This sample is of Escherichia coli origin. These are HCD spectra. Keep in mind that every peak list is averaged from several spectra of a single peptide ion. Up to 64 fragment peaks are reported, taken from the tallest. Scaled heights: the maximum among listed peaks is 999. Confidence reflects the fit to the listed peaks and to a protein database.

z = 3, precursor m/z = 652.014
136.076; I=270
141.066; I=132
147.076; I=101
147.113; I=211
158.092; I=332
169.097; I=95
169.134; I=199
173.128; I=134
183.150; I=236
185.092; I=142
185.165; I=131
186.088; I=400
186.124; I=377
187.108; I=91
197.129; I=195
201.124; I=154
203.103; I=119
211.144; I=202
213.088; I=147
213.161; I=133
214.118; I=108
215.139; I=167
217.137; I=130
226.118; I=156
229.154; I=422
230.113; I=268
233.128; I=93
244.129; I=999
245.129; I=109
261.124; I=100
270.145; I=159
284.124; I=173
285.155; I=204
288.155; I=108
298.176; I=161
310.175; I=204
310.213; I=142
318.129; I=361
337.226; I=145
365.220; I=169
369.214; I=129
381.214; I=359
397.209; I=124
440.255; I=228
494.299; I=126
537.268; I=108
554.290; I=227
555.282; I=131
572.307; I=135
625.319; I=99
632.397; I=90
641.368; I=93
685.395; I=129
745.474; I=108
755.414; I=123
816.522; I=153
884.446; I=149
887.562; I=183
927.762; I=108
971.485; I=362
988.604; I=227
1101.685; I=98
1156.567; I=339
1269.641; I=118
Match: NAVSSLILGQSENFIAYK (99%)
Modified residues: none
Calculated mass: 1953.0207 Da
Cleavages seen: 13 of 17
Source protein: Nucleoside permease NupC (nupC, P0AFF2)
Residues: 138-155
Peak assignments:
136.076; I=270 <imm Y>
141.066; I=132 <?>
147.076; I=101 <y(2)-NH3^2+>
147.113; I=211 <y(1)>
158.092; I=332 <a(2)>
169.097; I=95 <?>
169.134; I=199 <?>
173.128; I=134 <?>
183.150; I=236 <?>
185.092; I=142 <?>
185.165; I=131 <?>
186.088; I=400 <b(2)>
186.124; I=377 <?>
187.108; I=91 <?>
197.129; I=195 <?>
201.124; I=154 <?>
203.103; I=119 <?>
211.144; I=202 <?>
213.088; I=147 <?>
213.161; I=133 <?>
214.118; I=108 <?>
215.139; I=167 <?>
217.137; I=130 <?>
226.118; I=156 <?>
229.154; I=422 <?>
230.113; I=268 <?>
233.128; I=93 <?>
244.129; I=999 <?>
245.129; I=109 <?>
261.124; I=100 <?>
270.145; I=159 <internal SSL-H2O>
284.124; I=173 <?>
285.155; I=204 <b(3)>
288.155; I=108 <internal SSL>
298.176; I=161 <?>
310.175; I=204 <y(2)>
310.213; I=142 <?>
318.129; I=361 <?>
337.226; I=145 <?>
365.220; I=169 <?>
369.214; I=129 <?>
381.214; I=359 <y(3)>
397.209; I=124 <?>
440.255; I=228 <?>
494.299; I=126 <y(4)>
537.268; I=108 <?>
554.290; I=227 <b(6)-H2O>
555.282; I=131 <b(6)-NH3>
572.307; I=135 <b(6)>
625.319; I=99 <?>
632.397; I=90 <?>
641.368; I=93 <y(5)>
685.395; I=129 <b(7)>
745.474; I=108 <?>
755.414; I=123 <y(6)>
816.522; I=153 <?>
884.446; I=149 <y(7)>
887.562; I=183 <?>
927.762; I=108 <?>
971.485; I=362 <y(8)>
988.604; I=227 <?>
1101.685; I=98 <?>
1156.567; I=339 <y(10)>
1269.641; I=118 <y(11)>